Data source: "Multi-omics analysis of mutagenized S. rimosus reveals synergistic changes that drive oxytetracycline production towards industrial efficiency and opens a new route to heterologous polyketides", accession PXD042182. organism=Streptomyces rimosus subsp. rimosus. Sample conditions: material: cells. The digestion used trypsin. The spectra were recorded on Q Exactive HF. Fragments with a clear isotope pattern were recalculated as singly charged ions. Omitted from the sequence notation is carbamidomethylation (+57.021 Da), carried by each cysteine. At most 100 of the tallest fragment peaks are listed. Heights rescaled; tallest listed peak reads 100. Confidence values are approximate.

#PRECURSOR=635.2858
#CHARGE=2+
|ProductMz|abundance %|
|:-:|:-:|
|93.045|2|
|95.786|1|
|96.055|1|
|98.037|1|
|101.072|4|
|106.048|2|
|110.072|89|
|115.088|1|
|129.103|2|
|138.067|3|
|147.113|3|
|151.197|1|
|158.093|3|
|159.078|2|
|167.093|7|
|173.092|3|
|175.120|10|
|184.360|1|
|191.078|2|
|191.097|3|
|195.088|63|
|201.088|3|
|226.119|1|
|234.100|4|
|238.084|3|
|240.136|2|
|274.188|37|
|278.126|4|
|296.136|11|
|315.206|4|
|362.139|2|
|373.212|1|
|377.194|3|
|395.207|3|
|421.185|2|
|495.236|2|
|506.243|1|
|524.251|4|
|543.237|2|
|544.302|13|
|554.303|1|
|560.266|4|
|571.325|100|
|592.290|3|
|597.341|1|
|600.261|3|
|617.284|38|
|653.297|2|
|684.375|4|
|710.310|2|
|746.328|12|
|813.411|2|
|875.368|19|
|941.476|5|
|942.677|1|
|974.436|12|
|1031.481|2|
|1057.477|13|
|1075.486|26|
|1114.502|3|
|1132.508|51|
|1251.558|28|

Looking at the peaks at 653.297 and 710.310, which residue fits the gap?
The gap is 57.013, which matches glycine (G), residue mass 57.021.

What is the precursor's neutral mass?
1268.557 Da; that is (m/z − 1.00728) times 2.

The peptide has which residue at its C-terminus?
R (arginine).

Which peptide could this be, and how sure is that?
HGTVEEGPQCR
Match confidence: 0.99

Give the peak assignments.
101.072 -> imm(Q), 110.072 -> imm(H), 158.093 -> y1-17, 159.078 -> int(GT), 167.093 -> a2, 175.120 -> y1, 195.088 -> b2, 226.119 -> int(PQ), 278.126 -> b3-18, 296.136 -> b3, 377.194 -> b4-18, 395.207 -> b4, 506.243 -> b5-18, 524.251 -> b5, 543.237 -> y4-17, 560.266 -> y4, 600.261 -> y5-17, 617.284 -> y5, 653.297 -> b6, 710.310 -> b7, 746.328 -> y6, 875.368 -> y7, 974.436 -> y8, 1057.477 -> y9-18, 1075.486 -> y9, 1114.502 -> y10-18, 1132.508 -> y10

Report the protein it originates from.
SPOR domain-containing protein (SRIMR7_29605, A0ABY3Z865), residues 21 to 31.